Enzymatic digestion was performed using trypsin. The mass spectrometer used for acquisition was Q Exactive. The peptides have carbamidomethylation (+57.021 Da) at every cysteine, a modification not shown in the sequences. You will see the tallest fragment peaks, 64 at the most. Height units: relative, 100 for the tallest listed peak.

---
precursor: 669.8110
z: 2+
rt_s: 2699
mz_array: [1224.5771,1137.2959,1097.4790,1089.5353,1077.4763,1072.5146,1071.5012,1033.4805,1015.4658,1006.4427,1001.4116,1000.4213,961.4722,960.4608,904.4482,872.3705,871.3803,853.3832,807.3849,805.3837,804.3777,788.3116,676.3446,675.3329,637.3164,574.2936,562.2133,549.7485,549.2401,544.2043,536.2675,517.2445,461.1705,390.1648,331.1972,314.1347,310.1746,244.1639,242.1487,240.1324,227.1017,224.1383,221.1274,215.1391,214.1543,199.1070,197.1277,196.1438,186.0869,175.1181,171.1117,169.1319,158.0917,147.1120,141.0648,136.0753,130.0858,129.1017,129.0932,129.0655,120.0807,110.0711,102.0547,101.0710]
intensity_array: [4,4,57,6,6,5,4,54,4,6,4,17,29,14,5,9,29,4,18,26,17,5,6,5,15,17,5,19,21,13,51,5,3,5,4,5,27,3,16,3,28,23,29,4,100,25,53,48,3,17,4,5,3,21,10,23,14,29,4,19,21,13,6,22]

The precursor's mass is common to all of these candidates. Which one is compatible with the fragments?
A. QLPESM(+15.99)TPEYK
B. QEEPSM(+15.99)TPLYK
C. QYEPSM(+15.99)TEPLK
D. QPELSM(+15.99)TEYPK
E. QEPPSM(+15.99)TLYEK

Selected: A, QLPESM(+15.99)TPEYK.

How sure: 90%
Labelled peaks:
| m/z | ion |
|---|---|
| 101.0710 | a1 |
| 102.0547 | imm(E) |
| 129.1017 | y1-H2O |
| 130.0858 | y1-NH3 |
| 136.0753 | imm(Y) |
| 147.1120 | y1 |
| 171.1117 | TP-CO internal |
| 199.1070 | TP internal |
| 214.1543 | a2 |
| 224.1383 | b2-H2O |
| 227.1017 | PE internal |
| 242.1487 | b2 |
| 310.1746 | y2 |
| 314.1347 | PES internal |
| 390.1648 | PEY internal |
| 461.1705 | PESM(+15.99) internal |
| 517.2445 | y9-CH4SO++ |
| 536.2675 | y4 |
| 549.2401 | y9++ |
| 562.2133 | PESM(+15.99)T internal |
| 637.3164 | y5 |
| 807.3849 | y7-CH4SO |
| 871.3803 | y7 |
| 1000.4213 | y8 |
| 1033.4805 | y9-CH4SO |
| 1097.4790 | y9 |